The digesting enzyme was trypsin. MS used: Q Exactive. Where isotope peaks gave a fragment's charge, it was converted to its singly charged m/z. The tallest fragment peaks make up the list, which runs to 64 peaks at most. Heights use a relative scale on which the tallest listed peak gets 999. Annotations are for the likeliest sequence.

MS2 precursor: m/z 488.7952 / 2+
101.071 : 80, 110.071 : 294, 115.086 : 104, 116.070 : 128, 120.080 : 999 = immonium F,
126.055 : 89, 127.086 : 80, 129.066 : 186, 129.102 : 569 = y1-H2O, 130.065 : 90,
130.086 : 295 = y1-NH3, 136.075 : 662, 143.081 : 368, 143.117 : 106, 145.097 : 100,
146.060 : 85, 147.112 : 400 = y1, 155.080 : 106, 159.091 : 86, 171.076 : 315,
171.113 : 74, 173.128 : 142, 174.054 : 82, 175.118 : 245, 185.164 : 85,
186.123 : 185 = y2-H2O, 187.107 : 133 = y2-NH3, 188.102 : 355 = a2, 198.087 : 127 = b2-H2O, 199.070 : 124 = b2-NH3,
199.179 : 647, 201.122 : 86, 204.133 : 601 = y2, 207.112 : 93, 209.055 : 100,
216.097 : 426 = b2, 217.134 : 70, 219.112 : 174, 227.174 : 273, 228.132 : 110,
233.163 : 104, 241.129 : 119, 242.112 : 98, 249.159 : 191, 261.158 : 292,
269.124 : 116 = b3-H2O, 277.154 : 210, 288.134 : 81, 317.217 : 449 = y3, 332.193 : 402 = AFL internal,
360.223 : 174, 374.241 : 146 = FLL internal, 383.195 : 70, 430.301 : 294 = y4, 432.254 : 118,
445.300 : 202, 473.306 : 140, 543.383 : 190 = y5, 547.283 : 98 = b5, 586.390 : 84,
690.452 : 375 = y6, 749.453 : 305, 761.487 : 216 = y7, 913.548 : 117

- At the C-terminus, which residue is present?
  Lysine, symbol K.

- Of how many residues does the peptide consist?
  9 residues in total.

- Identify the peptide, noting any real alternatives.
  - NTAFLLLGK [secure, 99%]

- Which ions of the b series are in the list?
  b2 and b5.

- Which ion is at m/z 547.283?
  You are looking at b5 at m/z 547.283, which corresponds to the first 5 residues (NTAFL), charge 1+.

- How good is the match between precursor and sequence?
  Error in ppm: +0.5 (calculated m/z 488.7949).

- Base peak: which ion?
  m/z: 120.080 | Ion: immonium F | Description: the immonium ion of phenylalanine